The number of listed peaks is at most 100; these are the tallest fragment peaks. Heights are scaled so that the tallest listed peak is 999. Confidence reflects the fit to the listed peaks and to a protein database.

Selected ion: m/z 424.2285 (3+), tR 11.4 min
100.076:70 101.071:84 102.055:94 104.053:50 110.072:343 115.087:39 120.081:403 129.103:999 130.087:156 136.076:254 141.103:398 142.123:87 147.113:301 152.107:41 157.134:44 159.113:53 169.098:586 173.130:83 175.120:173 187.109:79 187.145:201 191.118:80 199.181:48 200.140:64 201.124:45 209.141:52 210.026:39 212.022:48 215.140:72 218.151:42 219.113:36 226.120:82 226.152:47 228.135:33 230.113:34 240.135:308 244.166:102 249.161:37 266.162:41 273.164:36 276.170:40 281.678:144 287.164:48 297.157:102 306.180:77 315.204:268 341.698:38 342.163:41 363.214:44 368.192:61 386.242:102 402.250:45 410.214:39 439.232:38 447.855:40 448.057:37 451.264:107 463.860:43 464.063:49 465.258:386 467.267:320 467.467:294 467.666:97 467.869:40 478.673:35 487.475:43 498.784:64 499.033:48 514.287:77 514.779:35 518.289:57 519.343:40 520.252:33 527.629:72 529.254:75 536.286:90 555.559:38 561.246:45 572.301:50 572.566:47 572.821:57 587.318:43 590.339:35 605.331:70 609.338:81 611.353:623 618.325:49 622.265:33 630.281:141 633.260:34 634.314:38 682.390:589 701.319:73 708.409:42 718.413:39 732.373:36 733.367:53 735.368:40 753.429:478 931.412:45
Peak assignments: 147.113 y1; 218.151 y2; 735.368 y6; 368.192 y6²⁺; 439.232 y8²⁺; 266.162 b2; 465.258 b4; 536.286 b5; 129.103 y1-H2O; 130.087 y1-NH3; 200.140 y2-H2O; 201.124 y2-NH3; 518.289 b5-H2O; 101.071 imm. Q; 102.055 imm. E; 104.053 imm. M; 110.072 imm. H
Match: KHQAAMEKEAK (tentative, 60%)
Measured neutral mass: 1269.664 Da

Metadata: The sample was obtained from Mus musculus. C2C12 cells treated with 50 mM lactate; lysates immunoprecipitated with anti-lactyl antibody; LC-MS/MS on Orbitrap Exploris 480. For digestion, trypsin was used. Acquired on Orbitrap Exploris 480 with HCD.